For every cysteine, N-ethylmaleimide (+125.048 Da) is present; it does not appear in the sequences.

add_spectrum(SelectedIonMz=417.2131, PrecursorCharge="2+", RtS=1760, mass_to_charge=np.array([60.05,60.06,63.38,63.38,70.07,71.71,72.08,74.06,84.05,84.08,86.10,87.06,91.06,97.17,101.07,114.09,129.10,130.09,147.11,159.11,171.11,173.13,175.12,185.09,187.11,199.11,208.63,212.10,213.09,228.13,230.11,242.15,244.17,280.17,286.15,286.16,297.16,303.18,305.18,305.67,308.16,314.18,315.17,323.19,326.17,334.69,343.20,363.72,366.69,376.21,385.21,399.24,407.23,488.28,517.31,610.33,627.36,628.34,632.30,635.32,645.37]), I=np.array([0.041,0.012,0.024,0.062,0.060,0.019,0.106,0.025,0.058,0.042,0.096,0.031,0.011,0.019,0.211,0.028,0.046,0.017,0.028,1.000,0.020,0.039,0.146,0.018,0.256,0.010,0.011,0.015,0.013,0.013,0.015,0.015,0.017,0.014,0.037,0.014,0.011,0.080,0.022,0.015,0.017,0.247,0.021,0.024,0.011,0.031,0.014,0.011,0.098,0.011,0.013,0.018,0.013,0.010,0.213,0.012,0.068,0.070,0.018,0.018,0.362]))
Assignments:
175.12: y1 +R
488.28: y4 +EIA
635.32: y5 +M(ox)
366.69: y6++ +P
199.11: b2 +TP
334.69: y6-CH4SO++
74.06: a1
171.11: a2
385.21: parent-CH4SO++
70.07: imm. P
84.05: imm. E-H2O
86.10: imm. L/I
Candidate peptides:
#1 TPM(ox)EIAR | 0.90
Chemical formula: C34H60N10O12S | Calculated monoisotopic mass: 832.4113 Da | Precursor error: +0.4 ppm | Intensity explained: 15% | Cleavages seen: 4 of 6 | Protein match: Protein tudor (tud, P25823) | Observed mass: 832.412 Da

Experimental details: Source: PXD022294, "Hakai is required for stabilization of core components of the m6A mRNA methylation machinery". This sample is of Drosophila melanogaster origin. Conditions of this sample: strain: S2R+; material: cells; genotype: control knockdown (lacZ dsRNA). The enzyme used for digestion was trypsin. Setup: Q Exactive Plus, HCD.